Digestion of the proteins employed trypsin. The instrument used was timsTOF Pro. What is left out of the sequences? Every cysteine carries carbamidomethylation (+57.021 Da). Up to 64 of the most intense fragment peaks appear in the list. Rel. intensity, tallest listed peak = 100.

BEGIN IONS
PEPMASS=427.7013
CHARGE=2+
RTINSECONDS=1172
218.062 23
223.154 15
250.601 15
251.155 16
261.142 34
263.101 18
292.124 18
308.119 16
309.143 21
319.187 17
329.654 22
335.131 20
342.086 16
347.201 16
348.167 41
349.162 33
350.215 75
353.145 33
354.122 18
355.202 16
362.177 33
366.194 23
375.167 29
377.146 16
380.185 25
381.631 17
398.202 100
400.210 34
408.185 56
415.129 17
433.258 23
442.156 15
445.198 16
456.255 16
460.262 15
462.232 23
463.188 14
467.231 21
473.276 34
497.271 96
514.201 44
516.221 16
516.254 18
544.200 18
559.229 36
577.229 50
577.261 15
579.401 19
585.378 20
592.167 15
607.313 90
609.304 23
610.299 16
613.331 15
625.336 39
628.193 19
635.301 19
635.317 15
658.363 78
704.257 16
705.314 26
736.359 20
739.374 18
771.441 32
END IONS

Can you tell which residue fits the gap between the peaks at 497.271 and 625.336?
The two peaks differ by 128.065; this matches glutamine (Q), residue mass 128.059.

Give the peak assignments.
y2 +LE	261.142
y3 +H	398.202
y4 +V	497.271
y5 +Q	625.336
y6 +N	739.374
y5-H2O	607.313
b5-NH3	577.229

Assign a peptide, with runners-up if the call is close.
DNQVHLE - secure, 98%